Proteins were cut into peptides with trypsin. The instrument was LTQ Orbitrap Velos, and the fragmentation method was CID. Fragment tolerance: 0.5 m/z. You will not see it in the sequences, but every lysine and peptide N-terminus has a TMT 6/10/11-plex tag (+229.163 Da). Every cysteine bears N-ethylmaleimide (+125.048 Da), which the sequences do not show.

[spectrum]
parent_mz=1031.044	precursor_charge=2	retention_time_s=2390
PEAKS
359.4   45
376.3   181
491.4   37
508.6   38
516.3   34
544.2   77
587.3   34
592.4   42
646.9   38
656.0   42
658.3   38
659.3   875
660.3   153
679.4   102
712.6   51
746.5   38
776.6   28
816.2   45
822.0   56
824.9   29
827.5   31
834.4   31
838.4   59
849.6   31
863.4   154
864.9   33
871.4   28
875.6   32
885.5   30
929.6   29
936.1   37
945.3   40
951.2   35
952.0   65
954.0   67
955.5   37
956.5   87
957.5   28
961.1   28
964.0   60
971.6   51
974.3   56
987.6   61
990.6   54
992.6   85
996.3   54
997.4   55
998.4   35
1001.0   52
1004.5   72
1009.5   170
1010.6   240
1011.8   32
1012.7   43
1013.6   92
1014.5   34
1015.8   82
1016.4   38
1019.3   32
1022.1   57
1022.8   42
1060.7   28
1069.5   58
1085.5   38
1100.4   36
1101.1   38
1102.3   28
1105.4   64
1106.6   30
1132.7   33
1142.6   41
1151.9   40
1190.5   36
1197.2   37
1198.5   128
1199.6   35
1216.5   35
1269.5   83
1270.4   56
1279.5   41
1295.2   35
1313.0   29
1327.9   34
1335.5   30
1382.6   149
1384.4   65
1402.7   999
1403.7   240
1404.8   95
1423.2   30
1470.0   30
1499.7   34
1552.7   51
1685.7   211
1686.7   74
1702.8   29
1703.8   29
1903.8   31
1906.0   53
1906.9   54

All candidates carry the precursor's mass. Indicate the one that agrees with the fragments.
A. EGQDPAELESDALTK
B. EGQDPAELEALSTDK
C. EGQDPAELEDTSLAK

EGQDPAELEALSTDK, labeled B.

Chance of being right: 99%
Marked peaks: 376.3 [y1], 491.4 [y2], 516.3 [a3], 544.2 [b3], 592.4 [y3], 659.3 [b4], 660.3 [b4 iso1], 679.4 [y4], 827.5 [b6], 863.4 [y6], 956.5 [b7], 957.5 [b7 iso1], 992.6 [y7], 1069.5 [b8], 1198.5 [b9], 1199.6 [b9 iso1], 1216.5 [y9-H2O], 1269.5 [b10], 1270.4 [b10 iso1], 1382.6 [b11], 1402.7 [y11], 1403.7 [y11 iso1], 1499.7 [y12-H2O], 1552.7 [b13-H2O], 1685.7 [b14], 1686.7 [b14 iso1], 1702.8 [y14], 1703.8 [y14 iso1]